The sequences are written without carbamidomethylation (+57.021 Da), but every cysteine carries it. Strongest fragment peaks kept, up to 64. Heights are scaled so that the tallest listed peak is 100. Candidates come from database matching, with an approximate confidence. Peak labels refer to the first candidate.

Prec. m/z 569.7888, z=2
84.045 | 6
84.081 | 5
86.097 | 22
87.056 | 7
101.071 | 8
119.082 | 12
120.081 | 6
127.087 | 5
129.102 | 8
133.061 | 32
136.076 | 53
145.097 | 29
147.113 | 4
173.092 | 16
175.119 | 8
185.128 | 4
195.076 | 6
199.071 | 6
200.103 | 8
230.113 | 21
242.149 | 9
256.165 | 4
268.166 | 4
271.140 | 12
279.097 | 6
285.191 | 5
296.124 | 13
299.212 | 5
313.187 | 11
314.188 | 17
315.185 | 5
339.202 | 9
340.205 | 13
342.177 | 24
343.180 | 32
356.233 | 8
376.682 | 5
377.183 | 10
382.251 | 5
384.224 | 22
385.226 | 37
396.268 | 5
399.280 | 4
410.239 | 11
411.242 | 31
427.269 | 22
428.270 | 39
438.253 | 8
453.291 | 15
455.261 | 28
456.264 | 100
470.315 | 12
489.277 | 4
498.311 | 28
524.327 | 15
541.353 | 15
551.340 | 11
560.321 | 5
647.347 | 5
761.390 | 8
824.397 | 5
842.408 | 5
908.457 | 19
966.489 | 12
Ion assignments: -
Match: no peptide assigned
Measured neutral mass: 1137.563 Da

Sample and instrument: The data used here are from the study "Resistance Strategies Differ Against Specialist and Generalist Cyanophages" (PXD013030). The sample: organism: Synechococcus; treatment: uninfected. The proteins were cleaved with trypsin. Spectra from Q Exactive, fragmentation method HCD.